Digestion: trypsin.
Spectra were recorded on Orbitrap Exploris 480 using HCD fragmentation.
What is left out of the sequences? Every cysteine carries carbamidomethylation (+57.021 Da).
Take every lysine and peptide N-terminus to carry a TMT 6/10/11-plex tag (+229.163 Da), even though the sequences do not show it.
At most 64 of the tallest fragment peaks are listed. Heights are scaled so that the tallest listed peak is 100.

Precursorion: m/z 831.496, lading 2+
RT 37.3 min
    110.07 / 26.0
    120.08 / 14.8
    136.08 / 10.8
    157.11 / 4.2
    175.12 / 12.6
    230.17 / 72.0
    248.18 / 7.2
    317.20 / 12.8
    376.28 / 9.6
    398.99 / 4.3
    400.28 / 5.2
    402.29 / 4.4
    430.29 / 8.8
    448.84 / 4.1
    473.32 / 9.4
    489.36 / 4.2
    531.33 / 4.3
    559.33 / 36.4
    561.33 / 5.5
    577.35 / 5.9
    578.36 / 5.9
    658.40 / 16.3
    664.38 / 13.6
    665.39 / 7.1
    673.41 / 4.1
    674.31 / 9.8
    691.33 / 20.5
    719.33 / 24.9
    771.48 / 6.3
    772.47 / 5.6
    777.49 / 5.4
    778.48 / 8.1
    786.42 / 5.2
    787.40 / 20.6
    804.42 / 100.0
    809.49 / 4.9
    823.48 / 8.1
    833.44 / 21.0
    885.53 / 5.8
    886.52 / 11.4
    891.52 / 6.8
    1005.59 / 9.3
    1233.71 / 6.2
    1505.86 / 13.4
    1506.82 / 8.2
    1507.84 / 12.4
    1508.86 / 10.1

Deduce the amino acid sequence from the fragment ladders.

For the precursor at m/z 831.496 in charge state 2+, the neutral mass is 1660.977 Da.

In the y series, reading runs from the C-terminus and begins at water plus a proton (19.018):
y1 376.28: +357.26 = K(+229.16)
y3 577.35: +201.07 = a gap that may be N + S (this step gives no order)
y4 664.38: +87.03 = S
y6 891.52: +227.14 = a gap that may be A + R, or L/I + N, or Q + V (this step gives no order)
Gap from the last y ion to MH+: 770.46 = a stretch that the mass alone does not identify

b ladder (N-terminus first), start = proton (1.007):
b1 317.20: +316.19 = S with the terminal +229.16
b2 430.29: +113.09 = L/I
b3 559.33: +129.04 = E
b4 658.40: +99.07 = V
b5 771.48: +113.08 = L/I
b6 885.53: +114.05 = N

From b 885.53, y 664.38 and the neutral mass: 113.08 = L/I

Sequence with mass gaps: SLEVLNLS[201.07 Da]K. Leu and Ile weigh the same, so both are written L.

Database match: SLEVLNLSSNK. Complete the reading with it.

SN accounts for the 201.07 gap (calc. 201.075).
Calculated mass 1660.977 Da; observed 1660.977 Da.

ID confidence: secure
Fragment ions: y1 (376.28); y3 (577.35); y4 (664.38); y6 (891.52); y10²⁺ (673.41); b1 (317.20); b2 (430.29); b3 (559.33); b4 (658.40); b5 (771.48); b6 (885.53); a2 (402.29); a3 (531.33); intact tag (230.17)